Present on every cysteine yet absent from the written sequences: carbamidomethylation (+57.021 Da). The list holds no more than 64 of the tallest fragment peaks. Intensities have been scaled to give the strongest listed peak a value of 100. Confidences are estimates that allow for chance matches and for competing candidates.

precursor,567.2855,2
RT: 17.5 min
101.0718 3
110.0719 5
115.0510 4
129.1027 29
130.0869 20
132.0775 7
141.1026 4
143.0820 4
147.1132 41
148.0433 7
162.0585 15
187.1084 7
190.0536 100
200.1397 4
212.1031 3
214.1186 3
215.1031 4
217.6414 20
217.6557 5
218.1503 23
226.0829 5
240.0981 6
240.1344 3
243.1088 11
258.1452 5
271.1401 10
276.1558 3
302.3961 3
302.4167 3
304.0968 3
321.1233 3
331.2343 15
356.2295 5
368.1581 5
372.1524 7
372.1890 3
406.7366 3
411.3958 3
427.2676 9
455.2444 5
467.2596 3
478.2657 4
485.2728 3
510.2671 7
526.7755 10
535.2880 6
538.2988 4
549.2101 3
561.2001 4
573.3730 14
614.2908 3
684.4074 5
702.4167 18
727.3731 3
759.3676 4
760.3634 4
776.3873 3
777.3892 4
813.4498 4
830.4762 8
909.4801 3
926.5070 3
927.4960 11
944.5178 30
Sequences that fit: {"[+42.0106]-M[+15.9949]NQEK[+114.0429]LAK": "firm, 99%"}
Modifications: acetylation on the N-terminus, oxidation on M1 and a diglycine remnant of ubiquitin on K5
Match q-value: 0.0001
Residues the ladder does not order: none
Fragment ions:
* 101.0718 = imm. Q
* 129.1027 = y1-H2O
* 130.0869 = y1-NH3
* 147.1132 = y1
* 162.0585 = a1
* 190.0536 = b1
* 200.1397 = y2-H2O
* 218.1503 = y2
* 240.0981 = b2-CH4SO
* 243.1088 = NQ internal
* 304.0968 = b2
* 331.2343 = y3
* 356.2295 = K[+114.0429]L internal
* 368.1581 = b3-CH4SO
* 372.1524 = NQE internal
* 372.1890 = EK[+114.0429] internal
* 406.7366 = y6-H2O++
* 427.2676 = K[+114.0429]LA internal
* 467.2596 = EK[+114.0429]L-H2O internal
* 485.2728 = EK[+114.0429]L internal
* 535.2880 = p-CH4SO++
* 561.2001 = b4
* 573.3730 = y4
* 614.2908 = NQEK[+114.0429] internal
* 684.4074 = y5-H2O
* 702.4167 = y5
* 813.4498 = y6-NH3
* 830.4762 = y6
* 926.5070 = y7-H2O
* 927.4960 = y7-NH3
* 944.5178 = y7

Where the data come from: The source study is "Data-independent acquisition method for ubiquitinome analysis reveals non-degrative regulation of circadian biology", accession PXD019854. The sample comes from Homo sapiens. The study develops a data-independent acquisition workflow for antibody-enriched diGly (ubiquitin remnant) peptides and applies it to TNF signaling and the circadian ubiquitinome in human cell lines. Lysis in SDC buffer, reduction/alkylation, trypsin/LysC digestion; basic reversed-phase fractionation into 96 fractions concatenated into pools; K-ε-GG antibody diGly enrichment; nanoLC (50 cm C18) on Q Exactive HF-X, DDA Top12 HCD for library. Recorded for this sample: strain: U2OS; material: cells; treatment: MG132 (proteasome inhibitor); dose: 10 µM; time: 4 h; medium: DMEM with 10% fetal bovine serum; extract: diGly (K-ε-GG) antibody enrichment; fraction: pool P2. Proteins were proteolysed with trypsin. The method of fragmentation was HCD.